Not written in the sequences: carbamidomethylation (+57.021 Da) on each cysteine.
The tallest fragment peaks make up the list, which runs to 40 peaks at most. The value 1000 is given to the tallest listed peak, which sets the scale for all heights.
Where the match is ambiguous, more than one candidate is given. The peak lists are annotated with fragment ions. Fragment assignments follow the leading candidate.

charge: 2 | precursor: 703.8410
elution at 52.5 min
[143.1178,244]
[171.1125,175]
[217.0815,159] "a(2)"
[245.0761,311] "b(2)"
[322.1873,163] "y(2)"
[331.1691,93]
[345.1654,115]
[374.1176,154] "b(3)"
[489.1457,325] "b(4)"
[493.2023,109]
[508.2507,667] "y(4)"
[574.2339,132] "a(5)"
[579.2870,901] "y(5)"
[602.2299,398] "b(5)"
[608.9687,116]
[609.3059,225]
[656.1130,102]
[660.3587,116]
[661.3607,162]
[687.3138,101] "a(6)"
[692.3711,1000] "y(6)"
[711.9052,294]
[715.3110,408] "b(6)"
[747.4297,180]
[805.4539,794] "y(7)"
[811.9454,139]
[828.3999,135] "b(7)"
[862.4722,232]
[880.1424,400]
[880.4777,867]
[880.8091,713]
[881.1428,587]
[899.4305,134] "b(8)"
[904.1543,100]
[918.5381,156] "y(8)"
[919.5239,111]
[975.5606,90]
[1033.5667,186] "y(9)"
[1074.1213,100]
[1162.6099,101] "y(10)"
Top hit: DEEDLLIAGEFR (99%)
Molecular formula: C61H95N15O23; Theoretical neutral mass: 1405.6725 Da; Share of listed intensity explained: 54%; Bond coverage: 8 of 11; Measured neutral mass: 1405.667 Da

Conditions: Source species: Homo sapiens. Fragmentation technique: HCD.